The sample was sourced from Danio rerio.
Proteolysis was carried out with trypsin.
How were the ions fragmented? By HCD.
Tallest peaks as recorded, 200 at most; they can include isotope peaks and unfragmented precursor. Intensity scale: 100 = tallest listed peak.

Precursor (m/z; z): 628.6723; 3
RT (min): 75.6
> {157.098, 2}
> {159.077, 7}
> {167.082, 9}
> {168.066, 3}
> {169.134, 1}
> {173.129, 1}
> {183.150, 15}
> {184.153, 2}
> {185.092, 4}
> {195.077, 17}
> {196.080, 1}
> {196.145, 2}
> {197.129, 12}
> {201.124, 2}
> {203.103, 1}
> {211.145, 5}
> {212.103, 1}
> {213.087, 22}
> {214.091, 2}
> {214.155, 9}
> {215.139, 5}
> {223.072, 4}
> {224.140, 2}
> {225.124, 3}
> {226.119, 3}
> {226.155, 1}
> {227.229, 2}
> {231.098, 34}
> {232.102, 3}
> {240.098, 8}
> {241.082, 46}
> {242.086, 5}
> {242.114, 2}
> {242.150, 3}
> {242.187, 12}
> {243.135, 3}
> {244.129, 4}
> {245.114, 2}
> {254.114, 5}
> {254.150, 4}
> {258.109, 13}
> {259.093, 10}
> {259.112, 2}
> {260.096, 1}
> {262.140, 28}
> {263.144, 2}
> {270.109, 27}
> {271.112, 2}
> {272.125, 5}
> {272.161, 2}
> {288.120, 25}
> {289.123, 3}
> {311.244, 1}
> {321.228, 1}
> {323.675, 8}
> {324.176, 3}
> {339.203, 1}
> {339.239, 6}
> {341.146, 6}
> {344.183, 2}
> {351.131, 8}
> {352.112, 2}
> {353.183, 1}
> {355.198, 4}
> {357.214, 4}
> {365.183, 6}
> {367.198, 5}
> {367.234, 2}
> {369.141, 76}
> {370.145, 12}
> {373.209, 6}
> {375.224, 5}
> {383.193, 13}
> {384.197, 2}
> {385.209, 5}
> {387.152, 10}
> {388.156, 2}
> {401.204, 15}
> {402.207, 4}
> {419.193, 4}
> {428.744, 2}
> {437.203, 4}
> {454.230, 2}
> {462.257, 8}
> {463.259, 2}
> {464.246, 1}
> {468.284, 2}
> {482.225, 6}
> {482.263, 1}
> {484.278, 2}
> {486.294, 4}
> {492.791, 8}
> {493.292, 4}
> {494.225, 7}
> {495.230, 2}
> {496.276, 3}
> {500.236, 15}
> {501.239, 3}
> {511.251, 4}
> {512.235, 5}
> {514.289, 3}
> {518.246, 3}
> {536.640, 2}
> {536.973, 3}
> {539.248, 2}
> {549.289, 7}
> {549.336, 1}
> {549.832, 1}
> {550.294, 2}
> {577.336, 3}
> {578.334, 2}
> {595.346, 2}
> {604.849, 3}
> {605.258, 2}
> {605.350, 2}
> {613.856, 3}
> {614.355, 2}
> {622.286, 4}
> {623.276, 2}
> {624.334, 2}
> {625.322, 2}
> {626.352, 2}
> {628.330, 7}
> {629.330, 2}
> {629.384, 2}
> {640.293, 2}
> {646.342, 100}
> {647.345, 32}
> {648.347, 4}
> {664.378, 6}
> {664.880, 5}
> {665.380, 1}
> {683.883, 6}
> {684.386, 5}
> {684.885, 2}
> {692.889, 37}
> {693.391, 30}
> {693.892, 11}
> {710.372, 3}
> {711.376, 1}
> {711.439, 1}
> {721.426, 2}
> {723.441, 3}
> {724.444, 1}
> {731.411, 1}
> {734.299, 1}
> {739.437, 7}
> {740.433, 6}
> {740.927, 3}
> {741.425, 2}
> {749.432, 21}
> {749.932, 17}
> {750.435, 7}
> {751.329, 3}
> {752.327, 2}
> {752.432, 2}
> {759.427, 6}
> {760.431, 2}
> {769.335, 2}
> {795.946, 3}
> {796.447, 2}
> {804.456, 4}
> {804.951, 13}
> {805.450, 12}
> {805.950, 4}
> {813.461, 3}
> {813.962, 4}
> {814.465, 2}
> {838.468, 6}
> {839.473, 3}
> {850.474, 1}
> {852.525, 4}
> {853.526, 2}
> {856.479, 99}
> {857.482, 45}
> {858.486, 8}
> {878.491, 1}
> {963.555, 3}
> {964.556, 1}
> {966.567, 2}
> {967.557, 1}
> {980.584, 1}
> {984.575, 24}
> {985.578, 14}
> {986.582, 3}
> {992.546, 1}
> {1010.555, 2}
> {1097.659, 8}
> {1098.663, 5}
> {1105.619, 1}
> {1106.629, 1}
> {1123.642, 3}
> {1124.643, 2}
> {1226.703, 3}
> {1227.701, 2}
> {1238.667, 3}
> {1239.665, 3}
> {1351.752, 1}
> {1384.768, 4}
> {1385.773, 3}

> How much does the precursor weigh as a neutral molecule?
1882.995 Da, i.e. (m/z − 1.00728) × 3.

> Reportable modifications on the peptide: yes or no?
Nope.

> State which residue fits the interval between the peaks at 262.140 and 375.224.
The gap comes to 113.084. The residue that fits is leucine or isoleucine (L/I), residue mass 113.084.

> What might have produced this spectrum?
1. EEQLGTEIKPIPSSIDK, confident, 99%

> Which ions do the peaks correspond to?
646.342 y6+, 856.479 y8+, 369.141 b3-H2O+, 241.082 b2-H2O+, 857.482 y8+ isotope, 692.889 y13++, 231.098 a2+, 647.345 y6+ isotope, 693.391 y13++ isotope, 262.140 y2+, 270.109 internal GTE-H2O, 288.120 internal GTE, 984.575 y9+, 749.432 y14++, 749.932 y14++ isotope, 500.236 b4+, 401.204 internal LGTE, 183.150 internal PI-CO, 985.578 y9+ isotope, 258.109 internal EQ, 804.951 y15-NH3++, 805.450 y15-NH3++ isotope, 370.145 b3-H2O+ isotope, 242.187 internal IK, 693.892 y13++ 2nd isotope, 387.152 b3+, 259.093 b2+, 167.082 internal PS-H2O, 214.155 internal QL-CO, 492.791 y9++, 323.675 y6++, 462.257 y4+, 858.486 y8+ 2nd isotope, 240.098 internal EQ-H2O, 1097.659 y10+, 750.435 y14++ 2nd isotope, 549.289 y5+, 159.077 internal GT, 838.468 y8-H2O+, 664.378 y12++, 482.225 b4-H2O+, 759.427 y7+, 339.239 internal IKP, 683.883 y13-H2O++, 211.145 internal PI, 684.386 y13-H2O++ isotope, 375.224 y3+, 254.114 internal PSS-H2O, 1098.663 y10+ isotope, 272.125 internal PSS, 215.139 internal EI-CO, 664.880 y12++ isotope, 242.086 b2-H2O+ isotope, 385.209 internal IPSS, 648.347 y6+ 2nd isotope, 805.950 y15-NH3++ 2nd isotope, 493.292 y9++ isotope, 254.150 internal LGT-H2O, 357.214 y3-H2O+, 804.456 y15-H2O++, 1384.768 y13+, 813.962 y15++ isotope, 185.092 internal PS, 402.207 internal LGTE isotope, 244.129 y2-H2O+, 604.849 y11-H2O++, 839.473 y8-H2O+ isotope, 225.124 internal EI-H2O, 1238.667 b11+, 986.582 y9+ 2nd isotope, 1385.773 y13+ isotope, 501.239 b4+ isotope, 242.150 internal QL, 324.176 y6++ isotope, 813.461 y15++, 232.102 a2+ isotope, 613.856 y11++, 1226.703 y11+, 243.135 internal EI, 1239.665 b11+ isotope, 289.123 internal GTE isotope, 271.112 internal GTE-H2O isotope, 272.161 internal LGT, 595.346 internal PIPSSI, 605.350 y11-H2O++ isotope, 428.744 y8++, 966.567 y9-H2O+, 760.431 y7+ isotope, 263.144 y2+ isotope, 344.183 internal TEI, 1227.701 y11+ isotope, 539.248 b5-H2O+, 640.293 b6-H2O+, 157.098 internal PS-CO, 614.355 y11++ isotope, 245.114 y2-NH3+, 684.885 y13-H2O++ 2nd isotope, 259.112 internal EQ isotope, 814.465 y15++ 2nd isotope, 463.259 y4+ isotope, 184.153 internal PI-CO isotope, 769.335 b7-H2O+, 468.284 internal EIKP, 484.278 y9-NH3++, 388.156 b3+ isotope, 550.294 y5+ isotope, 201.124 internal SI, 482.263 internal PIPSS, 665.380 y12++ 2nd isotope, 549.336 y10++, 967.557 y9-NH3+, 226.155 internal KP, 260.096 b2+ isotope, 173.129 internal SI-CO